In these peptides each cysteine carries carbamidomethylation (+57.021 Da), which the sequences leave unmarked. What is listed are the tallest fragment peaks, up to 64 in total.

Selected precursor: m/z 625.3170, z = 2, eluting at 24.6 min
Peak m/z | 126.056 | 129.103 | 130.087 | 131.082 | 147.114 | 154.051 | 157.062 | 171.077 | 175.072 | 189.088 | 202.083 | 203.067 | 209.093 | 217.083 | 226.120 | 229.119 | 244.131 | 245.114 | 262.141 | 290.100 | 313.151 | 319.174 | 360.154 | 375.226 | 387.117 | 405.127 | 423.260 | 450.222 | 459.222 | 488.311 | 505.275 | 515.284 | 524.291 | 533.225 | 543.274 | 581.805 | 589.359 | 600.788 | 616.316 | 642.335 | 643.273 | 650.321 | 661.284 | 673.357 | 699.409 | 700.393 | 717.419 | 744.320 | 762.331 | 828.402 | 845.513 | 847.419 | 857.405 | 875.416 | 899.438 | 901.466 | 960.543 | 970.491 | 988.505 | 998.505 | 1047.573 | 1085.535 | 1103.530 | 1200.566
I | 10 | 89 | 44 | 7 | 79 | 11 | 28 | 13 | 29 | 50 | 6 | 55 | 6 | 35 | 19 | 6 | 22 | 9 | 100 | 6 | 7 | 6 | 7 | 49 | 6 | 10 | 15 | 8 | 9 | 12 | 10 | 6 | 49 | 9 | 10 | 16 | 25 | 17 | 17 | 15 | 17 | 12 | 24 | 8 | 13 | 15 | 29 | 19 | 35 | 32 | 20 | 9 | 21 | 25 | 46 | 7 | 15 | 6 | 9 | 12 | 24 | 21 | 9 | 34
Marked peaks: 147.11 y1, 262.14 y2, 375.23 y3, 488.31 y4, 589.36 y5, 717.42 y6, 845.51 y7, 423.26 y7^2, 960.54 y8, 1047.57 y9, 524.29 y9^2, 581.81 y10^2, 203.07 b2, 290.10 b3, 405.13 b4, 533.23 b5, 661.28 b6, 762.33 b7, 875.42 b8, 988.51 b9, 1103.53 b10, 129.10 y1-H2O, 130.09 y1-NH3, 244.13 y2-H2O, 245.11 y2-NH3, 699.41 y6-H2O, 700.39 y6-NH3, 515.28 y9-H2O^2, 387.12 b4-H2O, 643.27 b6-H2O, 744.32 b7-H2O, 857.41 b8-H2O, 970.49 b9-H2O, 175.07 a2, 847.42 a8, 616.32 precursor-H2O^2, 229.12 LD internal, 459.22 SDKQ internal
Potential peptides:
1) SDSDKQTILDK [confident, 99%]
Calculated mass: 1248.6198 Da
Precursor mass error: -0.3 ppm
Bonds covered: 10 of 10
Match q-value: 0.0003
Measured neutral mass: 1248.619 Da

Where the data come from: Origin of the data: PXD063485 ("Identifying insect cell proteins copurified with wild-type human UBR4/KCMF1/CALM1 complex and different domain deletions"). The origin of the sample is Trichoplusia ni. Experimental condition: strain: High Five cells; material: purified recombinant human UBR4/KCMF1/CALM1 complex with copurified insect proteins; extract: HisTrap affinity and size-exclusion purification. Peptides were produced with trypsin as the protease. How were the spectra acquired? On Orbitrap Exploris 480, using HCD.